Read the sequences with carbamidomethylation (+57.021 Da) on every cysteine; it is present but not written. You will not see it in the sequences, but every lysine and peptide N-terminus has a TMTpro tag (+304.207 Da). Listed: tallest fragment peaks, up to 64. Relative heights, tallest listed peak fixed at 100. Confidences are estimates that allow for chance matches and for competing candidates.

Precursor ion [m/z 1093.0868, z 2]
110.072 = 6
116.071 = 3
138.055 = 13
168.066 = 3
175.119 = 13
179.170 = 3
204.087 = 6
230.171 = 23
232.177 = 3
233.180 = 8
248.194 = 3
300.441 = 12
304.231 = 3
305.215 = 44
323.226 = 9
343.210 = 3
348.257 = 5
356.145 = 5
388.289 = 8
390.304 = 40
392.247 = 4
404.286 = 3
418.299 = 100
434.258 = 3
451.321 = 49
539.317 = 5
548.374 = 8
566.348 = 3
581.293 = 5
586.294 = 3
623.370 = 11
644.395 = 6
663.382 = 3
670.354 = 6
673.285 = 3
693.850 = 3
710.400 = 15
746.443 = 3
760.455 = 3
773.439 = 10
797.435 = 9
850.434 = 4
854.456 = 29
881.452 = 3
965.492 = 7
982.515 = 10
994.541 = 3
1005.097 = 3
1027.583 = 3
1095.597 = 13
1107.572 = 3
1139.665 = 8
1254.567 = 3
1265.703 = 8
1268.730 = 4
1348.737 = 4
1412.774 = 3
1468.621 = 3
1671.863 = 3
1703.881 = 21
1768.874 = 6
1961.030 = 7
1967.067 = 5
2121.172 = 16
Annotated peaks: b1+ = 418.299, y1+ = 451.321, intact tag = 305.215, a1+ = 390.304, y6+ = 854.456, y14-CH4SO+ = 1703.881, y4+ = 710.400, y8+ = 1095.597, y3+ = 623.370, y7+ = 982.515, b4+ = 773.439, y5+ = 797.435, y10+ = 1265.703, b8-CH4SO+ = 1139.665, y7-NH3+ = 965.492, b3+ = 644.395, PEE internal = 356.145, y11-CH4SO+ = 1348.737, y2+ = 566.348, PEEM(+15.99)GL internal = 673.285
Rank 1: LPEEM(+15.99)GLLQGSSGDK, firm, 99%
Mods: oxidation on M5
Theoretical neutral mass: 2184.1593 Da
Share of listed intensity explained: 62%
Bonds covered: 12 of 14
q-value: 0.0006
Residues the ladder does not order: P2-E3, G6-L7

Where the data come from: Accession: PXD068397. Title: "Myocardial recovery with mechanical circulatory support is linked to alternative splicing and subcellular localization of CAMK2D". Organism: Homo sapiens. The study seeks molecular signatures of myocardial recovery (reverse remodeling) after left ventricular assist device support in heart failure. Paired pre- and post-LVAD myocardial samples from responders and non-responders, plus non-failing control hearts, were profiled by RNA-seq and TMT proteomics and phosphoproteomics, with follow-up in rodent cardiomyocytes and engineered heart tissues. Digestion of the proteins employed trypsin. Spectra were acquired on Q Exactive HF-X. Multiply charged fragments may be listed at their singly charged m/z, since the data were charge-deconvoluted.